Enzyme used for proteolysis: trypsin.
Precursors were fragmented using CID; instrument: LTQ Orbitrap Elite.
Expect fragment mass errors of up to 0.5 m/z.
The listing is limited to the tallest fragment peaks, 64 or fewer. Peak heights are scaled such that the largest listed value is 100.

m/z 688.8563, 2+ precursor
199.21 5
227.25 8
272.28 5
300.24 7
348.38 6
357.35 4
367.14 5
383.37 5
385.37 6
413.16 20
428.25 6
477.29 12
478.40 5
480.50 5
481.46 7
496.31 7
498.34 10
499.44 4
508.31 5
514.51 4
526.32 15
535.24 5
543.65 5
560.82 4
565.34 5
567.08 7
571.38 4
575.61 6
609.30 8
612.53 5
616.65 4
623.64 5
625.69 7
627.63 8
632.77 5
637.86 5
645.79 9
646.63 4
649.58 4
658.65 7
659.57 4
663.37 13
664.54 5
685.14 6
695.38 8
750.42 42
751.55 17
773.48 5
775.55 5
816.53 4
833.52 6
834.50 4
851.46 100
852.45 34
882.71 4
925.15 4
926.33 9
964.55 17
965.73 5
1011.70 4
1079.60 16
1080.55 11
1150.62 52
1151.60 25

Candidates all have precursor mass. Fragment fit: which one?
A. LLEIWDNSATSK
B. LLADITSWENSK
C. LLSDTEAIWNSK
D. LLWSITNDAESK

Answer: B
b and y ions matched: 4 for A, 14 for B, 6 for C and 7 for D.

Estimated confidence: confident, 99%
Interpreted peaks:
ion	m/z
y3	348.38
y4	477.29
y5	663.37
y6	750.42
y7	851.46
y8	964.55
y9	1079.60
y10	1150.62
b2	227.25
b4	413.16
b5	526.32
y7-H2O	833.52
b5-H2O	508.31
b6-H2O	609.30
a2	199.21
a4	385.37
a5	498.34
y5 isotope	664.54
y6 isotope	751.55
y7 isotope	852.45
y8 isotope	965.73
y9 isotope	1080.55
y10 isotope	1151.60